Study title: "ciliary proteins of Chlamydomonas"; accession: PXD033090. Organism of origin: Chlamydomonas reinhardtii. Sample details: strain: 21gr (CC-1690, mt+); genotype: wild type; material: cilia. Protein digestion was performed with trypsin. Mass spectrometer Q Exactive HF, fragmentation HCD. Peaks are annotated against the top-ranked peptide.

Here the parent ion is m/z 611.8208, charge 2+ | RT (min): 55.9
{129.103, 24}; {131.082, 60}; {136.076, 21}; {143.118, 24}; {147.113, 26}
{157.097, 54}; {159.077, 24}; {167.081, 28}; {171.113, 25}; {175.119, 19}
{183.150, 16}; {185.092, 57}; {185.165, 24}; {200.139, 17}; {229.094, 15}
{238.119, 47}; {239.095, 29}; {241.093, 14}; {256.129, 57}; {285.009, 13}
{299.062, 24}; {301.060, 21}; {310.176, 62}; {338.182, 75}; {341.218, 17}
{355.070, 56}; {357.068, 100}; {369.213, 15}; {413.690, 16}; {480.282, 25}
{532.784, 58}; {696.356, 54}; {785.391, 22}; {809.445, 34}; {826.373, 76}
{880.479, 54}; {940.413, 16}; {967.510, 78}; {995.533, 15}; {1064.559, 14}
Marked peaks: 147.11 [y(1) +K] | 310.18 [y(2) +Y] | 480.28 [y(4) +AV] | 696.36 [y(6) +TD] | 809.45 [y(7) +I] | 880.48 [y(8) +A] | 967.51 [y(9) +S] | 1064.56 [y(10) +P] | 532.78 [y(10) 2+] | 159.08 [b(2) +SA] | 256.13 [b(3) +P] | 129.10 [y(1)-H2O] | 238.12 [b(3)-H2O] | 131.08 [a(2)] | 143.12 [internal AV-CO] | 157.10 [internal PS-CO] | 167.08 [internal PS-H2O] | 171.11 [internal AV] | 185.09 [internal PS] | 369.21 [internal PSAI] | 136.08 [Y immonium]
Proposed peptide: SAPSAITDAVYK, probability 99%
Modified residues: none
Calculated mass: 1221.6241 Da
Precursor error: +2.4 ppm
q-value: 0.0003
Precursor neutral mass: 1221.627 Da
Termini: one end was not made by the enzyme
Stretches of unproven order: S1-A2, T7-D8, A9-V10